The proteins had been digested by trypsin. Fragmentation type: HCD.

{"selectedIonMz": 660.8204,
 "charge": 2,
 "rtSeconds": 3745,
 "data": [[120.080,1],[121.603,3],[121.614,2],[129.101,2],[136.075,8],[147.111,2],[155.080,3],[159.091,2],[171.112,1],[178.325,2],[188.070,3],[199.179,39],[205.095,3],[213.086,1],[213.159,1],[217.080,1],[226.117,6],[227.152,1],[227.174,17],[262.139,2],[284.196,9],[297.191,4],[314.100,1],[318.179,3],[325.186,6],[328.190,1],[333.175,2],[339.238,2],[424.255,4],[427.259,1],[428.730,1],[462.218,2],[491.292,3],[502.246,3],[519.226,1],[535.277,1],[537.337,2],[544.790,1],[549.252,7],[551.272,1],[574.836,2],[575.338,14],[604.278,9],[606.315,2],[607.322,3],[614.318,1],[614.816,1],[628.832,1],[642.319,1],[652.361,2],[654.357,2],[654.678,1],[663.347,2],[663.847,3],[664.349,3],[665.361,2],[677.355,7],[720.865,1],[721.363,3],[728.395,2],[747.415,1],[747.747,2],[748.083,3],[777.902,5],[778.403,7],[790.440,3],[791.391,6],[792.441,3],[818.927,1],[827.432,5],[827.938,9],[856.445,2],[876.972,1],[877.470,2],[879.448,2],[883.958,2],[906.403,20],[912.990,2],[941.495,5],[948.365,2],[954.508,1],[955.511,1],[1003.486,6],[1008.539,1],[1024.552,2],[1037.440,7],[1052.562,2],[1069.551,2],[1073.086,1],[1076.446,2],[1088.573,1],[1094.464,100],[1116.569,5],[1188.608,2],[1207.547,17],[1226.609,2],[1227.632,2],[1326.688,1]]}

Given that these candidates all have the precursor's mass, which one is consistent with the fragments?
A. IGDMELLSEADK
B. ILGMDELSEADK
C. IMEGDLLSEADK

B - ILGMDELSEADK.

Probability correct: 99%
Matched peaks:
| m/z | ion |
|---|---|
| 129.101 | y_1-H2O |
| 147.111 | y_1 |
| 171.112 | int. LG |
| 199.179 | a_2 |
| 217.080 | int. SE |
| 227.174 | b_2 |
| 262.139 | y_2 |
| 284.196 | b_3 |
| 333.175 | y_3 |
| 462.218 | y_4 |
| 519.226 | y_9^2 |
| 549.252 | y_5 |
| 604.278 | y_11^2 |
| 906.403 | y_8 |
| 1037.440 | y_9 |
| 1076.446 | y_10-H2O |
| 1094.464 | y_10 |
| 1207.547 | y_11 |